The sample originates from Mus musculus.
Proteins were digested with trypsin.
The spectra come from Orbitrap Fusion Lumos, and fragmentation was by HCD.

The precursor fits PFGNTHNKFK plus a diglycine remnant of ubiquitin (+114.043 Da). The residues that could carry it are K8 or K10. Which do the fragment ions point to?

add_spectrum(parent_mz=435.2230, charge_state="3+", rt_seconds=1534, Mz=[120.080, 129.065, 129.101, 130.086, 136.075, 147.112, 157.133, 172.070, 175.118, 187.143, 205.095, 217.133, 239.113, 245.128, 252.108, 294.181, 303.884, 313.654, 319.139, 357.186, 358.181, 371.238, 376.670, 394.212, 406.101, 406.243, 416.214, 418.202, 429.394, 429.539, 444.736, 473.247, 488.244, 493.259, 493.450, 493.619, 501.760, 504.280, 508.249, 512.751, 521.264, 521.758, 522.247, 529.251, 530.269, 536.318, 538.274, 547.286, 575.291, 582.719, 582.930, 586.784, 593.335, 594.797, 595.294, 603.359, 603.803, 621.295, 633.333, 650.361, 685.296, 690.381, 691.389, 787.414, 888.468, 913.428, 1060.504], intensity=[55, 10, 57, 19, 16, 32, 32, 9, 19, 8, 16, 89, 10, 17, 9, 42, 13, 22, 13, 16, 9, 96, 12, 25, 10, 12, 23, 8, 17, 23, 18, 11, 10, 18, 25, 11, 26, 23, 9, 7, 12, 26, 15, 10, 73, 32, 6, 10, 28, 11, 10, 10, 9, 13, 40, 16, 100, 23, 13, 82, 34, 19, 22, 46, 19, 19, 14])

Putting the modification on K8 matches y1 at 147.112 and y2 at 294.181; putting it on K10 does not. It sits on K8: PFGNTHNK[+114.0429]FK.

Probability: 0.99
Peak assignments:
120.080  imm F
129.101  y1-H2O
130.086  y1-NH3
147.112  y1
172.070  int GN
205.095  int FG
217.133  a2
239.113  int TH
245.128  b2
252.108  int HN
294.181  y2
319.139  b6-NH3++
357.186  int NK[+114.0429]
394.212  y5++
444.736  y6++
501.760  y7++
521.264  y8-H2O++
521.758  y8-NH3++
530.269  y8++
536.318  y3
594.797  y9-H2O++
595.294  y9-NH3++
603.803  y9++
633.333  y4-NH3
650.361  y4
787.414  y5
888.468  y6